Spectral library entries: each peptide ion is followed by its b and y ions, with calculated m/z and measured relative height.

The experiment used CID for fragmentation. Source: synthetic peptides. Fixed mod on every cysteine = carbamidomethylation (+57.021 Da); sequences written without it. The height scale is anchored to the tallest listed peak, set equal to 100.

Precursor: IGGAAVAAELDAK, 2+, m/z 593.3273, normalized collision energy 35
218.150/4 (y2);
228.134/3 (b3);
299.171/7 (b4);
333.177/6 (y3);
370.208/13 (b5);
446.261/8 (y4);
469.277/31 (b6);
508.275/2 (y11 2+);
536.785/2 (y12 2+);
540.314/13 (b7);
575.304/16 (y5);
611.351/7 (b8);
646.341/42 (y6);
717.378/100 (y7);
740.394/6 (b9);
816.446/58 (y8);
853.478/6 (b10);
887.483/36 (y9);
958.520/3 (y10);
968.505/11 (b11);
1015.542/11 (y11);
1039.542/3 (b12);
1072.563/11 (y12)

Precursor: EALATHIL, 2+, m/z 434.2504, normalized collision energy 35
132.102/4 (y1);
201.087/6 (b2);
245.186/5 (y2);
277.668/2 (y5 2+);
314.171/5 (b3);
334.211/33 (y6 2+);
368.703/12 (b7 2+);
369.729/2 (y7 2+);
382.245/22 (y3);
385.208/3 (b4);
483.293/100 (y4);
554.330/72 (y5);
623.315/5 (b6);
667.414/13 (y6);
736.399/4 (b7)

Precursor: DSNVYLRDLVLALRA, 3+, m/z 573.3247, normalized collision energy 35
246.156/3 (y2);
272.184/6 (y5 2+);
317.109/1 (b3);
321.719/2 (y6 2+);
359.240/17 (y3);
416.178/7 (b4);
424.717/1 (b7 2+);
430.277/26 (y4);
435.774/2 (y8 2+);
482.230/4 (b8 2+);
513.825/5 (y9 2+);
538.772/21 (b9 2+);
543.361/100 (y5);
579.241/3 (b5);
588.306/44 (b10 2+);
642.430/14 (y6);
644.848/37 (b11 2+);
651.898/19 (y11 2+);
680.367/25 (b12 2+);
692.325/2 (b6);
701.432/2 (y12 2+);
736.909/12 (b13 2+);
755.514/4 (y7);
758.454/9 (y13 2+);
814.960/20 (b14 2+);
848.426/1 (b7);
870.541/1 (y8);
963.453/1 (b8);
1076.537/5 (b9);
1175.605/3 (b10)

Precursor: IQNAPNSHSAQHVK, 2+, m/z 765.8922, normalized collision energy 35
242.150/7 (b2);
246.181/2 (y2);
356.193/8 (b3);
383.240/7 (y3);
427.230/8 (b4);
511.299/3 (y4);
524.283/2 (b5);
552.781/12 (y10 2+);
582.336/9 (y5);
588.299/7 (y11 2+);
638.326/2 (b6);
643.305/46 (b12 2+);
645.321/36 (y12 2+);
669.368/18 (y6);
692.839/66 (b13 2+);
709.350/6 (y13 2+);
725.358/5 (b7);
806.427/8 (y7);
862.417/9 (b8);
893.459/6 (y8);
949.449/2 (b9);
1007.502/3 (y9);
1020.486/8 (b10);
1104.554/100 (y10);
1148.544/17 (b11);
1175.592/16 (y11);
1285.603/10 (b12);
1289.635/18 (y12);
1384.672/1 (b13)

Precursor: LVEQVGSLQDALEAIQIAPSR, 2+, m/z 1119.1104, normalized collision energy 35
342.202/2 (b3);
359.204/43 (y3);
430.241/84 (y4);
470.261/3 (b4);
543.325/27 (y5);
549.319/3 (y10 2+);
569.329/7 (b5);
584.838/1 (y11 2+);
626.351/2 (b6);
642.351/1 (y12 2+);
671.383/100 (y6);
713.383/3 (b7);
762.923/2 (y14 2+);
784.468/32 (y7);
806.439/2 (y15 2+);
826.467/15 (b8);
834.949/3 (y16 2+);
855.505/50 (y8);
884.484/3 (y17 2+);
948.513/11 (y18 2+);
954.525/18 (b9);
984.547/56 (y9);
1013.034/14 (y19 2+);
1062.568/31 (y20 2+);
1069.552/16 (b10);
1097.631/40 (y10);
1140.589/9 (b11);
1168.668/22 (y11);
1253.674/19 (b12);
1283.695/31 (y12);
1382.716/23 (b13);
1411.754/39 (y13);
1453.753/18 (b14);
1524.838/12 (y14);
1566.837/66 (b15);
1611.870/10 (y15);
1668.891/41 (y16);
1694.896/21 (b16);
1767.960/8 (y17);
1807.980/71 (b17);
1879.017/47 (b18)

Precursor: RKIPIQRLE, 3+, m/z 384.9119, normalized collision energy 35
148.060/4 (y1);
199.647/4 (b3 2+);
248.174/18 (b4 2+);
261.145/3 (y2);
285.203/11 (b2);
304.716/29 (b5 2+);
329.698/3 (y5 2+);
378.224/18 (y6 2+);
398.287/24 (b3);
417.246/10 (y3);
446.796/15 (b7 2+);
495.340/9 (b4);
498.814/1 (y8 2+);
503.338/8 (b8 2+);
545.304/100 (y4);
608.424/2 (b5);
658.388/9 (y5);
755.441/9 (y6)

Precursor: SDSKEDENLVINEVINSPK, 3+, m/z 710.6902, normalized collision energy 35
244.166/7 (y2);
279.666/1 (y5 2+);
329.200/1 (y6 2+);
331.198/12 (y3);
396.156/2 (b7 2+);
418.193/4 (b4);
445.241/14 (y4);
450.743/3 (y8 2+);
453.178/7 (b8 2+);
507.285/44 (y9 2+);
509.720/24 (b9 2+);
547.236/6 (b5);
556.819/14 (y10 2+);
558.325/37 (y5);
559.254/100 (b10 2+);
613.361/3 (y11 2+);
615.796/44 (b11 2+);
657.393/36 (y6);
662.263/9 (b6);
672.818/22 (b12 2+);
734.904/4 (y13 2+);
737.339/44 (b13 2+);
786.436/37 (y7);
791.305/5 (b7);
792.417/3 (y14 2+);
843.415/28 (b15 2+);
856.939/3 (y15 2+);
900.479/76 (y8);
905.348/11 (b8);
943.953/22 (b17 2+);
964.502/5 (y17 2+);
992.479/5 (b18 2+);
1013.563/63 (y9);
1018.432/33 (b9);
1022.016/2 (y18 2+);
1112.631/7 (y10);
1117.501/57 (b10);
1230.585/11 (b11)

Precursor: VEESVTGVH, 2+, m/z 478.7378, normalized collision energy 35
156.077/3 (y1);
229.118/52 (b2);
312.167/14 (y3);
358.161/13 (b3);
413.214/43 (y4);
429.204/3 (y8 2+);
445.193/6 (b4);
512.283/10 (y5);
544.261/13 (b5);
599.315/27 (y6);
645.309/5 (b6);
728.357/100 (y7);
857.400/5 (y8)

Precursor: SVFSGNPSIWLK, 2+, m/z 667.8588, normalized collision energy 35
260.197/7 (y2);
334.176/5 (b3);
421.208/4 (b4);
429.248/1 (y7 2+);
446.276/25 (y3);
478.230/2 (b5);
559.360/3 (y4);
574.809/100 (y10 2+);
592.273/9 (b6);
624.343/2 (y11 2+);
646.392/8 (y5);
743.445/34 (y6);
776.357/1 (b8);
857.488/8 (y7);
889.441/10 (b9);
914.509/14 (y8);
1001.541/15 (y9);
1075.521/6 (b10);
1148.610/13 (y10);
1188.605/4 (b11)

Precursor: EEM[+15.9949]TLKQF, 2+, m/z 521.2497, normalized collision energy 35
166.086/21 (y1);
259.092/3 (b2);
268.166/2 (y4 2+);
294.145/22 (y2);
374.681/5 (b6 2+);
392.207/8 (y6 2+);
406.128/11 (b3);
422.240/100 (y3);
438.710/8 (b7 2+);
456.728/10 (y7 2+);
507.176/2 (b4);
535.324/10 (y4);
620.260/16 (b5);
636.372/16 (y5);
748.355/11 (b6);
783.407/7 (y6);
876.413/18 (b7)

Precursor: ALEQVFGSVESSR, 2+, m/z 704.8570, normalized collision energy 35
262.151/3 (y2);
314.171/3 (b3);
349.183/12 (y3);
442.230/7 (b4);
478.226/22 (y4);
541.298/35 (b5);
548.275/3 (y10 2+);
577.294/12 (y5);
612.796/13 (y11 2+);
664.326/18 (y6);
669.338/1 (y12 2+);
688.366/28 (b6);
721.348/63 (y7);
745.388/8 (b7);
832.420/6 (b8);
868.416/100 (y8);
931.488/7 (b9);
967.484/19 (y9);
1060.531/9 (b10);
1095.543/9 (y10);
1147.563/3 (b11);
1224.585/2 (y11);
1234.595/1 (b12)